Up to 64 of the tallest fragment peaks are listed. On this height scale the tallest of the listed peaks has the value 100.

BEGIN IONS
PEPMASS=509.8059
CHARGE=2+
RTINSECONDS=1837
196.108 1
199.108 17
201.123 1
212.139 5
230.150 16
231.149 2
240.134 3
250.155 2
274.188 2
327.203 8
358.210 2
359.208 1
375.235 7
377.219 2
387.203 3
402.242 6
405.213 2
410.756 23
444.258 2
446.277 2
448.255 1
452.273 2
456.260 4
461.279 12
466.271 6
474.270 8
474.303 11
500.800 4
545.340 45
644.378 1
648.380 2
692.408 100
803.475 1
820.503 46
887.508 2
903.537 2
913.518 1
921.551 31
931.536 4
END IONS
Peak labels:
m/z 274.188: y2 +VR
m/z 375.235: y3 +T
m/z 474.303: y4 +V
m/z 545.340: y5 +A
m/z 692.408: y6 +F
m/z 820.503: y7 +K
m/z 410.756: y7++
m/z 921.551: y8 +T
m/z 461.279: y8++
m/z 199.108: b2 +PT
m/z 327.203: b3 +K
m/z 474.270: b4 +F
m/z 644.378: b6 +AV
m/z 358.210: y3-NH3
m/z 803.475: y7-NH3
m/z 402.242: y7-NH3++
m/z 903.537: y8-H2O
m/z 452.273: y8-H2O++
m/z 456.260: b4-H2O
m/z 446.277: a4
m/z 500.800: parent-H2O++
m/z 201.123: internal VT
m/z 212.139: internal TK-H2O
m/z 230.150: internal TK
m/z 359.208: internal TKF-H2O
m/z 377.219: internal TKF
m/z 448.255: internal TKFA
Peptide call: PTKFAVTVR
Confidence: secure
PTMs: none | Calculated mass: 1017.5971 Da | Error: +0.1 ppm | Cleavages seen: 7 of 8 | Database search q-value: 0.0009 | From protein: NADH-ubiquinone oxidoreductase B14 subunit-like protein (CTHT_0023140, G0S4Q3) | Residues: 5-13 | Specificity: one end was not made by the enzyme | Order not fixed by the main ion series: V8-R9

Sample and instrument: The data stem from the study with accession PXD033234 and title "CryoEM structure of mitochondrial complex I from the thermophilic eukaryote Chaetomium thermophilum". Sample origin: Thermochaetoides thermophila. Conditions of this sample: material: purified mitochondrial complex I. Protein cleavage by trypsin. Fragment spectra were generated by HCD and measured on Orbitrap Fusion Lumos.